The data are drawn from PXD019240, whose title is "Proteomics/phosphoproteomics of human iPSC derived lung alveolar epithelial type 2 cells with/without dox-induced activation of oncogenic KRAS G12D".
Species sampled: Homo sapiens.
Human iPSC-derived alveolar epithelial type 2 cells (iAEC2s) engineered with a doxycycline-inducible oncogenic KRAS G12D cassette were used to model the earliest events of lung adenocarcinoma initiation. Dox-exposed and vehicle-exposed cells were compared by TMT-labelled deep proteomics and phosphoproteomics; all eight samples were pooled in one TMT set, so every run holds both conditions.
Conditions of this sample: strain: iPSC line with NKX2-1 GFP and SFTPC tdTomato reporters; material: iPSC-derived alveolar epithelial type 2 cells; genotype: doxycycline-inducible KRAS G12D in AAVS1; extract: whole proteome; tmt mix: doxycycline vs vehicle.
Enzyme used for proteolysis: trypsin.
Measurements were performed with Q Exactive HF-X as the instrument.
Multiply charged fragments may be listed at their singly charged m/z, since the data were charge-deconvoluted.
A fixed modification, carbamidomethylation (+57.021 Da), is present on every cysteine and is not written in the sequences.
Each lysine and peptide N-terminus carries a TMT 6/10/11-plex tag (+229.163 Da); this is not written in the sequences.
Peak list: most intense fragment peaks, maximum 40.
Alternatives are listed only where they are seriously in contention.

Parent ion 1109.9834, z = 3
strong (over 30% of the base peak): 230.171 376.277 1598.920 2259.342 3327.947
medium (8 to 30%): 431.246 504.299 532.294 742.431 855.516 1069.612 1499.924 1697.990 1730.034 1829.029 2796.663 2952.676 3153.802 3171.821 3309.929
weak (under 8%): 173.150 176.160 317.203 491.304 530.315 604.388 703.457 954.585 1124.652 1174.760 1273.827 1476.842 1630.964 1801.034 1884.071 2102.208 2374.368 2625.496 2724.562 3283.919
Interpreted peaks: [(376.277, "y1"), (491.304, "y2"), (604.388, "y3"), (703.457, "y4"), (1174.760, "y6"), (1273.827, "y7"), (1499.924, "y9"), (1630.964, "y10"), (1730.034, "y11"), (2259.342, "y14"), (2374.368, "y15"), (2796.663, "y19"), (317.203, "b1"), (431.246, "b2"), (532.294, "b3"), (742.431, "b5"), (855.516, "b6"), (954.585, "b7"), (1069.612, "b8"), (1598.920, "b11"), (1697.990, "b12"), (1829.029, "b13"), (2625.496, "b18"), (2724.562, "b19"), (2952.676, "b21"), (1476.842, "b21++"), (504.299, "a3"), (1801.034, "a13"), (3327.947, "p"), (530.315, "int. DGK"), (230.171, "whole tag")]
Potential peptides:
#1 SNTPILVDGKDVMPEVNKVLDK (near certain)
Modifications: only the fixed ones; Calculated mass: 3326.9295 Da; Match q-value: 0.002; Protein: Glucose-6-phosphate isomerase (GPI, P06744); Protein's organism: Homo sapiens; Observed mass: 3326.928 Da; Order not fixed by the main ion series: P4-I5, G9-D11, P14-E15, N17-K18